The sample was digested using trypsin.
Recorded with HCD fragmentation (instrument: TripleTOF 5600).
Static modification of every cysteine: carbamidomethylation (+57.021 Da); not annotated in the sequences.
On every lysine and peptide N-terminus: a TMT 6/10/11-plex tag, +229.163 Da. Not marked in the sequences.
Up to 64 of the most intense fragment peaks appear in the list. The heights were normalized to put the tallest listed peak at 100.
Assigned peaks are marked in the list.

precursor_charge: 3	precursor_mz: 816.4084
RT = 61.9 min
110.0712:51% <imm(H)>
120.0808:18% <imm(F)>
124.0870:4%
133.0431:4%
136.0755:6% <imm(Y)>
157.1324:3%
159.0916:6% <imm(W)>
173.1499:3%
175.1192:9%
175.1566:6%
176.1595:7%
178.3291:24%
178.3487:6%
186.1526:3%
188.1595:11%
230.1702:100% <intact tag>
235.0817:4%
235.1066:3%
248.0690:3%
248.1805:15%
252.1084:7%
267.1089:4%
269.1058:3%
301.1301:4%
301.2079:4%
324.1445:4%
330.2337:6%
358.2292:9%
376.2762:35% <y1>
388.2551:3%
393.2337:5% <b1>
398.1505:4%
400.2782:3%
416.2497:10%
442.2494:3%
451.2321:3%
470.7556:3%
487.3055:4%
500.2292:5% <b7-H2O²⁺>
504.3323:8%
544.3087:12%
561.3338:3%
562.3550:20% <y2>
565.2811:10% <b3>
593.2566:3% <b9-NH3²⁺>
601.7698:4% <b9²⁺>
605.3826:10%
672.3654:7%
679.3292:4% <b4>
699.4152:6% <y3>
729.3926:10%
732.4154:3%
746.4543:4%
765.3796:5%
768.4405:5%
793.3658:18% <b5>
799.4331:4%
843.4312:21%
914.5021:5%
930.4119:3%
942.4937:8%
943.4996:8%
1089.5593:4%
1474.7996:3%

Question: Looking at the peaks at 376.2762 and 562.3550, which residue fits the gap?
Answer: It works out to 186.0788, which fits tryptophan (W) (residue mass 186.0793).

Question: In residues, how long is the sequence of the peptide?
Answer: Length: 16 residues.

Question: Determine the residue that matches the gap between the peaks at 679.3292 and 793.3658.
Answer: Peak-to-peak difference 114.0366; matches asparagine (N), residue mass 114.0429.

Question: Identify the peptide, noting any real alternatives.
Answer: YGDNNHSQGVNWFHWK (99%)

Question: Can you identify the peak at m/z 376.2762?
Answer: The peak at m/z 376.2762 comes from y1, that is, the last residue (K), charge 1+.

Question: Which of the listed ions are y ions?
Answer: y1, y2 and y3.